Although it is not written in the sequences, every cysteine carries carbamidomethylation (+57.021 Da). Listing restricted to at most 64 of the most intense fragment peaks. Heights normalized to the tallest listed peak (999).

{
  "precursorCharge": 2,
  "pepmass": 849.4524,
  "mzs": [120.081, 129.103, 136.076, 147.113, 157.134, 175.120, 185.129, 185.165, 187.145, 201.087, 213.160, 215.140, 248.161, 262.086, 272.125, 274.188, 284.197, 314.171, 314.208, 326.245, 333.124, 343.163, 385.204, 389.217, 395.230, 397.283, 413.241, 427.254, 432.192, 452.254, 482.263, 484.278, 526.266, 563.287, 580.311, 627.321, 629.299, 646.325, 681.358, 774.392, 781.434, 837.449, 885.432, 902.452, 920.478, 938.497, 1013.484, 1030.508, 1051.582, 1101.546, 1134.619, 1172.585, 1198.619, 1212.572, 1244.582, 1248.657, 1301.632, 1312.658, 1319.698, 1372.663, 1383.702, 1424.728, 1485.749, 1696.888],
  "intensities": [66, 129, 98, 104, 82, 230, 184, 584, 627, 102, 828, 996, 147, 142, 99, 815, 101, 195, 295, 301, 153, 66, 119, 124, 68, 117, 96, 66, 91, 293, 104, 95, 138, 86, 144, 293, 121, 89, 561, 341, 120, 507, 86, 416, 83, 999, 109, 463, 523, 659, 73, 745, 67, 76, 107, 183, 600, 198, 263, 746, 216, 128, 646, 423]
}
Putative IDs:
* IVLAEAAQQFTHDVR: 99%
Modifications: none; Elemental formula: C75H120N22O23; Theoretical neutral mass: 1696.8897 Da; Mass error: +0.3 ppm; Bond coverage: 12 of 14; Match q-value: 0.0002; Precursor neutral mass: 1696.890 Da; Order not shown by the fragments: I1-V2, T11-H12
Peak annotations: b2 (213.160), y2 (274.188), y12 (1372.663), y10 (1172.585), y9 (1101.546), y13 (1485.749), y11 (1301.632), a2 (185.165), y8 (1030.508), y7 (902.452), y6 (774.392), b3 (326.245), y5 (627.321), y1 (175.120), internal-LAE (314.171), internal-LA (185.129), b13 (1424.728), y3 (389.217), b4 (397.283), y8-NH3 (1013.484), internal-AE (201.087), internal-VLA (284.197), internal-AEA (272.125), internal-VLAE (413.241), y7-NH3 (885.432), internal-LA-CO (157.134), internal-AEAA (343.163), imm F (120.081)

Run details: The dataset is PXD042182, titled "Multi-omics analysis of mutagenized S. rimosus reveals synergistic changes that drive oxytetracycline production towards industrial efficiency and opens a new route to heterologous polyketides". The sample was sourced from Streptomyces rimosus subsp. rimosus. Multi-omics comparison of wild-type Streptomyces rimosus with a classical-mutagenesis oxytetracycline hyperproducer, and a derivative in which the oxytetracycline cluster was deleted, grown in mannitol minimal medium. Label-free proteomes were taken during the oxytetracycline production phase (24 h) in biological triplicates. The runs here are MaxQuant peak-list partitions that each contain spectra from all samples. The sample: material: cells. Proteins were proteolysed with trypsin. The instrument used was Q Exactive HF. The peak lists were processed by MaxQuant, which moves fragments of known charge to their 1+ m/z.